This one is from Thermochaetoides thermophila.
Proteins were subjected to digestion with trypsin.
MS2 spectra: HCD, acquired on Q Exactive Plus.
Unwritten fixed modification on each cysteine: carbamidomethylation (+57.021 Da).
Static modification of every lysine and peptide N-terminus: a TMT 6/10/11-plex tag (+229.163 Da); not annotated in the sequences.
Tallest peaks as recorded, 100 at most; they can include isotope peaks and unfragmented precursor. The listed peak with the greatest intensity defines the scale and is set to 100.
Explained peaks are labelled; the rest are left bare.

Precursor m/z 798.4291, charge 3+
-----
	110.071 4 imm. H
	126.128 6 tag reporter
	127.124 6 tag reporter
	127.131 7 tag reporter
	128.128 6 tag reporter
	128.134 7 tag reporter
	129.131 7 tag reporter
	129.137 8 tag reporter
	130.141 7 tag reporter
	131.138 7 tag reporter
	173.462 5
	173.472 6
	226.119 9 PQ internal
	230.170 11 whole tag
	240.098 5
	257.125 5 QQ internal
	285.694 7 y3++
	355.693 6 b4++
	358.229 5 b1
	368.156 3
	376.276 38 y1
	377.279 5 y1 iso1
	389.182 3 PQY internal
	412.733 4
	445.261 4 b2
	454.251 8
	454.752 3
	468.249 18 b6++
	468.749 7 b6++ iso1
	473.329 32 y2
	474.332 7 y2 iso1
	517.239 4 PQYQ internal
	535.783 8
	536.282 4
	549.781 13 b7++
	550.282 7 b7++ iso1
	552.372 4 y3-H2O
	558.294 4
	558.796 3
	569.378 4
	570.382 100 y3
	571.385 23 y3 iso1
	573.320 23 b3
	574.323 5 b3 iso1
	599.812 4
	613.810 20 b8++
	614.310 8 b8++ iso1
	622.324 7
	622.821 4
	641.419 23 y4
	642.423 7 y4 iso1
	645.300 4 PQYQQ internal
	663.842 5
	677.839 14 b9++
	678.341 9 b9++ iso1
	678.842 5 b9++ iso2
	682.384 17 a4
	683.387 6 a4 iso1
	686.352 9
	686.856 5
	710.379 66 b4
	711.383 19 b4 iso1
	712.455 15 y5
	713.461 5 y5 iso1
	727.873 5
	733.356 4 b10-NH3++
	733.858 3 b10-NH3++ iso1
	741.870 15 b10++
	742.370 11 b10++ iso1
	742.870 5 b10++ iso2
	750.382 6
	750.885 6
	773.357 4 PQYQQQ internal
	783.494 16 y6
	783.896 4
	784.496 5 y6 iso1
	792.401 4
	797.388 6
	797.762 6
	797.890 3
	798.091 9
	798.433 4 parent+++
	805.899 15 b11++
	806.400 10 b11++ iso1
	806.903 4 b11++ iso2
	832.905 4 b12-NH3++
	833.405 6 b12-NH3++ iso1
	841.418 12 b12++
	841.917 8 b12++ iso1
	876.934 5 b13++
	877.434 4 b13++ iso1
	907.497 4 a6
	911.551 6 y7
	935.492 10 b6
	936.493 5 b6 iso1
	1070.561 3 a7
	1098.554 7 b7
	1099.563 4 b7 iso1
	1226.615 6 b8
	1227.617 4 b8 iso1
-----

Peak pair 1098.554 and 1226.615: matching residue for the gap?
The interval measures 128.061 and matches glutamine (Q), residue mass 128.059.

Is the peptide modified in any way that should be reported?
No modifications to list.

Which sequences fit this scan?
QSQHPQYQQQQAAAPPK
Certainty: very high

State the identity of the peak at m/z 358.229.
mz=358.229; ion=b1; description=the first residue (Q), charge 1+

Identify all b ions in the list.
b1, b2, b3, b4, b6, b7, b8, b9, b10, b11, b12 and b13.

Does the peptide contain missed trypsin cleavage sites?
Count: 0.